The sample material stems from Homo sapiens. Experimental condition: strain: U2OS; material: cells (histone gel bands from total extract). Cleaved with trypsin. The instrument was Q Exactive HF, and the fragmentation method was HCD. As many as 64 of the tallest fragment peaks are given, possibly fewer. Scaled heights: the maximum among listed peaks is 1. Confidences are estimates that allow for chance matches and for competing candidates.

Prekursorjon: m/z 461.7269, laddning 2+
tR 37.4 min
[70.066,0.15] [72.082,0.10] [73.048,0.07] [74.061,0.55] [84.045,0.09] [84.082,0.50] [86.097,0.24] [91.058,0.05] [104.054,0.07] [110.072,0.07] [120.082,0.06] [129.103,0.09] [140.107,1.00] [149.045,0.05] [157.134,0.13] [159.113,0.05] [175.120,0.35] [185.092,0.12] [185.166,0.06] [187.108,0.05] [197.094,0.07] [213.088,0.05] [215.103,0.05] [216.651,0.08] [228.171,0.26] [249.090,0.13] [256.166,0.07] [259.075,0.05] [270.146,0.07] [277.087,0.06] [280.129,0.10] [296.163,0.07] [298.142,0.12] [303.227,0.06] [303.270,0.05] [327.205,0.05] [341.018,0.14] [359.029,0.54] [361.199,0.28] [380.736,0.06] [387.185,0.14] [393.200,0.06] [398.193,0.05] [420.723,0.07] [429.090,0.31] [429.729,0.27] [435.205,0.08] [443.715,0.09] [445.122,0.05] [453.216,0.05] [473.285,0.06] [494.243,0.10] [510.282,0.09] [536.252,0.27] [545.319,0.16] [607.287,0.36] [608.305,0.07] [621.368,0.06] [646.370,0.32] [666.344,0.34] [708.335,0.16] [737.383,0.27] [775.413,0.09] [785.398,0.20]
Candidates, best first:
#1 M[+15.9949]ETAIWR | 98%
Modifications: oxidation on M1
Theoretical neutral mass: 921.4378 Da
Bonds covered: 5 of 6
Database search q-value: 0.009
Precursor neutral mass: 921.439 Da
Residues the ladder does not order: A4-I5
Fragment ions: 175.120 [y1] | 361.199 [y2] | 545.319 [y4] | 646.370 [y5] | 775.413 [y6] | 277.087 [b2] | 213.088 [b2-CH4SO] | 259.075 [b2-H2O] | 249.090 [a2] | 429.729 [precursor-CH4SO 2+] | 453.216 [precursor-NH3 2+] | 74.061 [immonium T] | 84.045 [immonium E-H2O] | 86.097 [immonium L/I] | 104.054 [immonium M]